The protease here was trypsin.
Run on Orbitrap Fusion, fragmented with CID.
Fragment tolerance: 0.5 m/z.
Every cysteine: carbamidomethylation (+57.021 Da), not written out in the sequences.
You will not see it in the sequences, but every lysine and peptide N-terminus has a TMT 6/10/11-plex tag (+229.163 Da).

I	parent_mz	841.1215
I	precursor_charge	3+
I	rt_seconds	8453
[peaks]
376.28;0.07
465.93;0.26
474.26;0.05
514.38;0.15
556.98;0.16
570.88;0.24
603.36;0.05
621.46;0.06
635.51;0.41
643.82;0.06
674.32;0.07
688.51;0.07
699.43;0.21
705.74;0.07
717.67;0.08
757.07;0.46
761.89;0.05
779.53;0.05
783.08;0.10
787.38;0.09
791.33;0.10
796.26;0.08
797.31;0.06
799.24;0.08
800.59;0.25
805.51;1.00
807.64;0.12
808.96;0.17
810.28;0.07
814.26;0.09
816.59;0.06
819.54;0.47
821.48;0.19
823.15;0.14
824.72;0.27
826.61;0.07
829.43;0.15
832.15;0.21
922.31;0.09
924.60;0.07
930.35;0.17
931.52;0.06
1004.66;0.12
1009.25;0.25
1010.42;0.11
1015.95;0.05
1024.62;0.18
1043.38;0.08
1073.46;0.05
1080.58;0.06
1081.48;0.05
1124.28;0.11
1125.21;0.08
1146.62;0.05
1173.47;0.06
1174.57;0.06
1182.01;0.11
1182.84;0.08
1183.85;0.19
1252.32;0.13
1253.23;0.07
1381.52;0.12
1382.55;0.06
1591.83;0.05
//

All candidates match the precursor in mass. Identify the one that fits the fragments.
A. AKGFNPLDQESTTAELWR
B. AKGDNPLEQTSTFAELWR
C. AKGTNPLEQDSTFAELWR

The answer is AKGTNPLEQDSTFAELWR, option C.

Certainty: high, 99%
Interpreted peaks: {"465.93": "b5++", "474.26": "y3", "514.38": "b6++", "570.88": "b7++", "603.36": "y4", "635.51": "b8++", "674.32": "y5", "699.43": "b9++", "757.07": "b10++", "787.38": "y13-H2O++", "791.33": "b11-H2O++", "796.26": "y13++", "799.24": "b4-NH3", "800.59": "b11++", "816.59": "b4", "821.48": "y6", "922.31": "y7", "924.60": "b13++", "930.35": "b5", "931.52": "b5 13C", "1009.25": "y8", "1024.62": "b15++", "1124.28": "y9", "1125.21": "y9 13C", "1252.32": "y10", "1253.23": "y10 13C", "1381.52": "y11", "1382.55": "y11 13C", "1591.83": "y13"}